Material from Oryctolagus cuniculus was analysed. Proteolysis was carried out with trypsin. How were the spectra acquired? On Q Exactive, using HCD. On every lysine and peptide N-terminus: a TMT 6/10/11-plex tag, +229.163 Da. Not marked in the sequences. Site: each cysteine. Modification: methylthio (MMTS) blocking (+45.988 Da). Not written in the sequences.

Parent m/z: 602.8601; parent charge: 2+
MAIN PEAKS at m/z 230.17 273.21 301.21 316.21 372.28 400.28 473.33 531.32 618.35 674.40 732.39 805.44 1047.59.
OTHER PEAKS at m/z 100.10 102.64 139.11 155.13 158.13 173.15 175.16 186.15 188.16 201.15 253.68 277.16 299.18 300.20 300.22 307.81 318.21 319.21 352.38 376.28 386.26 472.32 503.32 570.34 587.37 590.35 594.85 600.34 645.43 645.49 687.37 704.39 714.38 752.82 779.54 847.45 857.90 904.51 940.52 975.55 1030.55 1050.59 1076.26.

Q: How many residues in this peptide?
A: 7 residues in total.

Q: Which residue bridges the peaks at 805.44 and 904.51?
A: The gap amounts to 99.07; the matching residue is valine (V) at residue mass 99.07.

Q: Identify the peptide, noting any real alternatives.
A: AVMSNPK
Estimated confidence: 0.99
Runners-up: none in contention

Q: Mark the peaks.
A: 230.17 (whole tag); 473.33 (y2); 301.21 (b1); 400.28 (b2); 732.39 (b5); 273.21 (a1); 531.32 (b3); 372.28 (a2); 618.35 (b4); 805.44 (y5); 674.40 (y4); 376.28 (y1); 587.37 (y3); 704.39 (a5); 904.51 (y6); 503.32 (a3); 570.34 (y3-NH3); 714.38 (b5-H2O); 590.35 (a4); 600.34 (b4-H2O)